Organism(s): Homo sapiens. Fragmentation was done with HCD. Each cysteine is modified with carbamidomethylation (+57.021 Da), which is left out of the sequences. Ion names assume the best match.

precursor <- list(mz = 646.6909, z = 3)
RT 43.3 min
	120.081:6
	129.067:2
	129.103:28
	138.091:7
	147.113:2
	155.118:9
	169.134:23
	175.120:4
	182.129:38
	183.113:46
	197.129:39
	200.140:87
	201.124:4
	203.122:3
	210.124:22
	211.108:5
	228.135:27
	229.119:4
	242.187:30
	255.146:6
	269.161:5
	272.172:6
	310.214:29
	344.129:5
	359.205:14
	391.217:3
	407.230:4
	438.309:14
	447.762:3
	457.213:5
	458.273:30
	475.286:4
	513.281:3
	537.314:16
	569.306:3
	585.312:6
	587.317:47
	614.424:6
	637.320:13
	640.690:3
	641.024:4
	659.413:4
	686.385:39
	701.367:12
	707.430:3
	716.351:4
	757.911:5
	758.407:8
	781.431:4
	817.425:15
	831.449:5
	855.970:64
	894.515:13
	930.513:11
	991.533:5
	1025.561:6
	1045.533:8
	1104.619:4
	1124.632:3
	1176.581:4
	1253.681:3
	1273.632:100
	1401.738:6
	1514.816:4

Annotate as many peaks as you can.
y1 +R	175.12
y2 +P	272.17
y3 +S	359.21
y4 +V	458.27
y5 +E	587.32
y6 +V	686.39
y7 +M	817.43
y8 +L	930.51
y9 +D	1045.53
y10 +M	1176.58
y11 +P	1273.63
y11^2	637.32
y12 +K	1401.74
y12^2	701.37
y13 +L	1514.82
y13^2	757.91
y15^2 +PV	855.97
b2 +QV	228.14
y2-NH3	255.15
y5-H2O	569.31
b2-H2O	210.12
b2-NH3	211.11
b4-NH3	407.23
b9-NH3	991.53
b10-NH3	1104.62
b14-H2O^2	781.43
a2	200.14
precursor-H2O^3	640.69
VP-CO internal	169.13
VP internal	197.13
DL-CO internal	201.12
DL internal	229.12
LK internal	242.19
PVL internal	310.21
PMD internal	344.13
PVLK internal	438.31
PMDL internal	457.21
precursor-H2O^3 13C	641.02
y13^2 13C	758.41

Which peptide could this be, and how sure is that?
QVPVLKPMDLMVEVSPR
ID confidence: secure, 99%

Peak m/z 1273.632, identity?
The signal at m/z 1273.632 corresponds to y11, namely the last 11 residues (PMDLMVEVSPR), charge 1+.

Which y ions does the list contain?
y1, y2, y3, y4, y5, y6, y7, y8, y9, y10, y11, y12, y13 and y15.

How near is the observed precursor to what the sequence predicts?
The computed m/z is 646.6899; the error is therefore +1.6 ppm.